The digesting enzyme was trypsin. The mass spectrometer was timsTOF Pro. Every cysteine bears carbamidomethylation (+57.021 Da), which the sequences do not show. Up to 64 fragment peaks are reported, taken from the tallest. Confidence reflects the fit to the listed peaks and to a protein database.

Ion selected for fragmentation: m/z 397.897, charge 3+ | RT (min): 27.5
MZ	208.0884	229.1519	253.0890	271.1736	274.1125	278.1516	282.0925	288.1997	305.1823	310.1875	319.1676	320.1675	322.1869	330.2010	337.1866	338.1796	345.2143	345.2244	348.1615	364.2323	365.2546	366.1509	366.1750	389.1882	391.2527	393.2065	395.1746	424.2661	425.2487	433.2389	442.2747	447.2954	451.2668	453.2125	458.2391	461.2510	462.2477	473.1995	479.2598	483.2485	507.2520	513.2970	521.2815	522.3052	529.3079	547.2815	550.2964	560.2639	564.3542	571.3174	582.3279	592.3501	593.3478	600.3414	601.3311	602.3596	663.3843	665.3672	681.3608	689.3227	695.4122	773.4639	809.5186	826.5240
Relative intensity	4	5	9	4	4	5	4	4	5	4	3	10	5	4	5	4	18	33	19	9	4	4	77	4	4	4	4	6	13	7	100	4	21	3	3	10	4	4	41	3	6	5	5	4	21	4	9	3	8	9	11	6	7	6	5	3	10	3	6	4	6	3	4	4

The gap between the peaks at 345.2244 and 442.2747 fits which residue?
The interval measures 97.0503 and matches proline (P), residue mass 97.0528.

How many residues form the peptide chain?
11 residues in total.

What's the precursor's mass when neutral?
1190.669 Da, i.e. (m/z − 1.00728) × 3.

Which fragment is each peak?
y2 +LR = 288.1997, y3 +G = 345.2244, y4 +P = 442.2747, y5 +S = 529.3079, y6 +A = 600.3414, y8 +IL = 826.5240, b3 +LDH = 366.1750, b4 +I = 479.2598, b5 +L = 592.3501, b6 +A = 663.3843, y2-NH3 = 271.1736, y4-H2O = 424.2661, y4-NH3 = 425.2487, y6-H2O = 582.3279, y7-H2O = 695.4122, b3-H2O = 348.1615, b4-H2O = 461.2510, a3 = 338.1796, a4 = 451.2668, int HIL = 364.2323

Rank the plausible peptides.
LDHILASPGLR
Certainty: very high

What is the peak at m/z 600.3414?
mz=600.3414; ion=y6; description=the last 6 residues (ASPGLR), charge 1+

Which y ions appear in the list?
y2, y3, y4, y5, y6 and y8.

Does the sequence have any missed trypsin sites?
None present.

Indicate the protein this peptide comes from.
Exodeoxyribonuclease III (CCNA_03821, A0A0H3CG43), residues 223 to 233.